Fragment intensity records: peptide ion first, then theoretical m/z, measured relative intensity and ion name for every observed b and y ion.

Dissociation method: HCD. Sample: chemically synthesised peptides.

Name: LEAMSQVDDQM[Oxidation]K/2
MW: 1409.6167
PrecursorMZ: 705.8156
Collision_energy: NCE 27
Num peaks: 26
147.113 49 y1
243.134 936 b2
294.148 98 y2
314.171 999 b3
422.207 93 y3
440.197 34 y7++
445.212 92 b4
483.713 92 y8++
532.244 45 b5
537.234 169 y4
549.234 57 y9++
584.752 146 y10++
649.274 35 y11++
652.261 472 y5
660.302 61 b6
751.329 443 y6
759.371 46 b7
874.398 24 b8
879.388 226 y7
966.420 892 y8
989.424 13 b9
1097.460 323 y9
1117.483 5 b10
1168.497 563 y10
1264.518 6 b11
1297.540 39 y11

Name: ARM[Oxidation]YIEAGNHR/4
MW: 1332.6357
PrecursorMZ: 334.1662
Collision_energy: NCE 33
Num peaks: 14
156.593 82 y2++
175.119 999 y1
188.094 82 b3++
213.614 84 y3++
228.146 702 b2
242.125 189 y4++
277.643 238 y5++
312.178 438 y2
375.181 724 b3
426.221 173 y3
483.242 664 y4
538.244 437 b4
554.279 397 y5
683.322 182 y6

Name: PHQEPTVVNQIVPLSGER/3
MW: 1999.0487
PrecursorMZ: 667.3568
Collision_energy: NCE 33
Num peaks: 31
175.119 53 y1
181.095 6 y3++
235.119 86 b2
295.140 8 b5++
329.680 173 y6++
345.664 15 b6++
361.183 20 y3
363.178 42 b3
379.214 22 y7++
395.198 62 b7++
444.732 58 b8++
448.215 84 y4
492.220 134 b4
501.754 89 b9++
561.299 58 y5
565.783 251 b10++
589.273 10 b5
622.325 44 b11++
658.352 999 y6
690.321 80 b6
757.420 479 y7
789.389 251 b7
870.504 184 y8
888.457 161 b8
998.563 40 y9
1002.500 55 b9
1112.606 48 y10
1130.559 87 b10
1211.674 9 y11
1243.643 22 b11
1342.711 11 b12

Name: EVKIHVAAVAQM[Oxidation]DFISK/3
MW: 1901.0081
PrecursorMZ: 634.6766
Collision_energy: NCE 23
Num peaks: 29
147.113 177 y1
229.118 70 b2
234.145 408 y2
347.229 70 y3
353.716 62 b6++
389.235 266 b7++
424.753 490 b8++
442.713 187 y7++
474.287 501 b9++
478.231 357 y8++
509.806 314 b10++
527.766 247 y9++
573.835 52 b11++
607.356 284 b5
609.324 136 y5
647.353 71 b12++
704.866 62 b13++
706.425 55 b6
756.360 323 y6
778.401 44 b14++
834.943 228 b15++
837.456 196 y15++
848.499 141 b8
884.418 689 y7
947.567 178 b9
955.455 999 y8
1054.524 254 y9
1125.561 213 y10
1196.598 70 y11